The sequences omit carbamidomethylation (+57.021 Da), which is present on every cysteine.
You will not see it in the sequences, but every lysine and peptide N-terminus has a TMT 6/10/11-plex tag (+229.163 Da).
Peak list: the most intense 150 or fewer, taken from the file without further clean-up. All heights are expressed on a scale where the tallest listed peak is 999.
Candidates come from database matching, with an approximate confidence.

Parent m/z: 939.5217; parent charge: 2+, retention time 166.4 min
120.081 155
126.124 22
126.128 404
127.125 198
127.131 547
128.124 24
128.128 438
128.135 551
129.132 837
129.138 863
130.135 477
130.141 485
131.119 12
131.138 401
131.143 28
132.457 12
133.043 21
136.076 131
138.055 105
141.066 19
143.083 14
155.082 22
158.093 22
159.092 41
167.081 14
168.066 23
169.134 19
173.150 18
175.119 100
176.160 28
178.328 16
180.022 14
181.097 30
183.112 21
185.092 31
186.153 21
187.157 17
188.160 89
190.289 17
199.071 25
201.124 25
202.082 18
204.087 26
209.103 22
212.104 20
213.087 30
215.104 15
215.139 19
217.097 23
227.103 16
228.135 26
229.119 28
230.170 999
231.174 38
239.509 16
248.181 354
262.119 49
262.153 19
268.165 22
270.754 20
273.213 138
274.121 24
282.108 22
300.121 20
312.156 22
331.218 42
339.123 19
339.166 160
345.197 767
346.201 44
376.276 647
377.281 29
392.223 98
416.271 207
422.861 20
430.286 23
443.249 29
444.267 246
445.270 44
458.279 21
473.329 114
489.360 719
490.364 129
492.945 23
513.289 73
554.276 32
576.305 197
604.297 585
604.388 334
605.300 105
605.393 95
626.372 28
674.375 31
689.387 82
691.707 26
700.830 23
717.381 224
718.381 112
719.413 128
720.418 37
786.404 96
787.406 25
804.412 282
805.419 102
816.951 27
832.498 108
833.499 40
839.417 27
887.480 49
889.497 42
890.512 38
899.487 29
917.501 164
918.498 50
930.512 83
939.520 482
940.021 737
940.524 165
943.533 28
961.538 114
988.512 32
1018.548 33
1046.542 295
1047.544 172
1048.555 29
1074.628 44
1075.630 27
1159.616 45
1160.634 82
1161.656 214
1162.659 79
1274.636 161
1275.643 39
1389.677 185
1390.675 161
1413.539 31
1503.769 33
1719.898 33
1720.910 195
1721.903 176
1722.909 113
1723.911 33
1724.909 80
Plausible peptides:
#1 DVCISLEIDDLK | high
Modified residues: only the fixed ones
Calculated monoisotopic mass: 1877.0222 Da
Precursor error: +3.6 ppm
Matched intensity: 80%
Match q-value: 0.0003
Measured neutral mass: 1877.029 Da
Order not shown by the fragments: none
Peak labels: tag reporter (126.124), tag reporter (126.128), tag reporter (127.125), tag reporter (127.131), tag reporter (128.124), tag reporter (128.128), tag reporter (128.135), tag reporter (129.132), tag reporter (129.138), tag reporter (130.135), tag reporter (130.141), tag reporter (131.138), tag reporter (131.143), Imm-C(cam) (133.043), int. IS-H2O (183.112), int. IS (201.124), int. ID (229.119), intact tag (230.170), intact tag 13C (231.174), int. CI (274.121), b1 (345.197), b1 13C (346.201), y1 (376.276), y1 13C (377.281), a2 (416.271), int. ISLE (443.249), b2 (444.267), b2 13C (445.270), y2 (489.360), y2 13C (490.364), a3 (576.305), b3 (604.297), y3 (604.388), b3 13C (605.300), y3 13C (605.393), a4 (689.387), b4 (717.381), b4 13C (718.381), y4 (719.413), y4 13C (720.418), b5-H2O (786.404), b5-H2O 13C (787.406), b5 (804.412), b5 13C (805.419), y5 (832.498), y5 13C (833.499), a6 (889.497), b6-H2O (899.487), b6 (917.501), b6 13C (918.498), prec-H2O^2 (930.512), prec^2 (939.520), prec^2 13C (940.021), prec^2 13C2 (940.524), y6-H2O (943.533), y6 (961.538), a7 (1018.548), b7 (1046.542), b7 13C (1047.544), b7 13C2 (1048.555), y7 (1074.628), y7 13C (1075.630), b8 (1159.616), y8 (1161.656), y8 13C (1162.659), b10 (1389.677), b10 13C (1390.675)

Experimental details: The sample was taken from Homo sapiens. The sample: material: lung tissue; clinical group: never-smoker lung adenocarcinoma without EGFR or ALK alteration; extract: tryptic peptides, high-pH reversed-phase fraction, global proteome; fraction: 11. Proteins were subjected to digestion with trypsin. The mass spectrometer used was Q Exactive, with HCD as the fragmentation method.